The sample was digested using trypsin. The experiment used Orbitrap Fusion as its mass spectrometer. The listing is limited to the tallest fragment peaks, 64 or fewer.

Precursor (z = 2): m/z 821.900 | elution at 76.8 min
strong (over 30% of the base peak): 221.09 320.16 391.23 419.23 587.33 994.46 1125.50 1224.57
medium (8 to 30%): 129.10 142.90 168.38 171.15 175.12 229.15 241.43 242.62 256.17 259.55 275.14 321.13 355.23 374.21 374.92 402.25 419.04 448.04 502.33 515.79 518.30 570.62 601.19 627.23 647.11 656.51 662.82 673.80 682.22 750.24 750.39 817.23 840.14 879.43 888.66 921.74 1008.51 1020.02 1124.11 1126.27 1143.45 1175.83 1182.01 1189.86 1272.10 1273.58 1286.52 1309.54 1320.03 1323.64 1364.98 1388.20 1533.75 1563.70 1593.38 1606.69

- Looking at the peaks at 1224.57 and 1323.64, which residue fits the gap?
  Subtraction gives 99.07, which matches the residue mass of valine (V) (99.07).

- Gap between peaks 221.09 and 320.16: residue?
  Taking the difference yields 99.07, in agreement with valine (V), residue mass 99.07.

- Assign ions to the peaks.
  175.12: y_1+, 402.25: y_3+, 587.33: y_5+, 750.39: y_6+, 879.43: y_7+, 994.46: y_8+, 1125.50: y_9+, 1224.57: y_10+, 1323.64: y_11+, 221.09: b_2+, 320.16: b_3+, 419.23: b_4+, 518.30: b_5+, 391.23: a_4+, 256.17: internal GVV, 355.23: internal GVVV

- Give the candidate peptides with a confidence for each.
  YGVVVMDEYGQVQR (almost certain, 99%)

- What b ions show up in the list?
  b2, b3, b4 and b5.